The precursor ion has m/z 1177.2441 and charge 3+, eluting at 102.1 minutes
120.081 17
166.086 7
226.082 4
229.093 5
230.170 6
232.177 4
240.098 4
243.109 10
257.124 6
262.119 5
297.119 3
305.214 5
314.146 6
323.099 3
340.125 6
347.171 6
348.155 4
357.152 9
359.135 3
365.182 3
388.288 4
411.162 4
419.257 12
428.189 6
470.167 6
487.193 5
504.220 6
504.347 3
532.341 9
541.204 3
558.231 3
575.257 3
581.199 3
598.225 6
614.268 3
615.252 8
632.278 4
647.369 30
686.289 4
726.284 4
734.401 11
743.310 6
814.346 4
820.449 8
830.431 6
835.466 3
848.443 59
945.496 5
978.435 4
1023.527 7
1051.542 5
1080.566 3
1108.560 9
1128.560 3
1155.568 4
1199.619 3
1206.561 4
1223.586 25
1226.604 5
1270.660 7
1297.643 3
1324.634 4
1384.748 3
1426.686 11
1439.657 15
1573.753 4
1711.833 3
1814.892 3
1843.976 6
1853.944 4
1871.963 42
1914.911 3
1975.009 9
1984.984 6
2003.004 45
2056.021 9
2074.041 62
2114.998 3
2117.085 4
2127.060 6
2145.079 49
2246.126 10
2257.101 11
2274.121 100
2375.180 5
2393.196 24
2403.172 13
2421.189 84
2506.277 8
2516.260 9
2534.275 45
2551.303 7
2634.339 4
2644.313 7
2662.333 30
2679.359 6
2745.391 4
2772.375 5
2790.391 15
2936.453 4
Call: (tmtpro)-NIDSNPYDTDK(tmtpro)MAAEFIQQFNNQAF
Confidence: very high
PTMs: a TMTpro tag on the N-terminus and a TMTpro tag on K11
Molecular formula: C144[13C]14H235N35[15N]4O50S
Bonds covered: 21 of 24
Annotated peaks:
mz,ion
120.081,imm(F)
166.086,y1
229.093,int(NN)
243.109,int(NQ)
257.124,int(QQ)
262.119,int(FN)
305.214,intact tag
314.146,int(NQA)
347.171,y3-H2O
348.155,y3-NH3
357.152,int(NNQ)
365.182,y3
419.257,b1
428.189,int(NNQA)
504.220,int(QFNN)
504.347,a2
532.341,b2
647.369,b3
734.401,b4
820.449,a5
830.431,b5-H2O
848.443,b5
945.496,b6
1080.566,a7
1108.560,b7
1128.560,b15-H2O²⁺
1206.561,b8-NH3
1223.586,b8
1324.634,b9
1439.657,b10
1843.976,a11
1853.944,b11-H2O
1871.963,b11
1975.009,a12
1984.984,b12-H2O
2003.004,b12
2056.021,b13-H2O
2074.041,b13
2117.085,a14
2127.060,b14-H2O
2145.079,b14
2246.126,a15
2257.101,b15-NH3
2274.121,b15
2393.196,a16
2403.172,b16-H2O
2421.189,b16
2506.277,a17
2516.260,b17-H2O
2534.275,b17
2634.339,a18
2644.313,b18-H2O
2662.333,b18
2772.375,b19-H2O
2790.391,b19

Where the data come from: Source species: Rattus norvegicus. Digestion: trypsin. Data acquired on Q Exactive HF.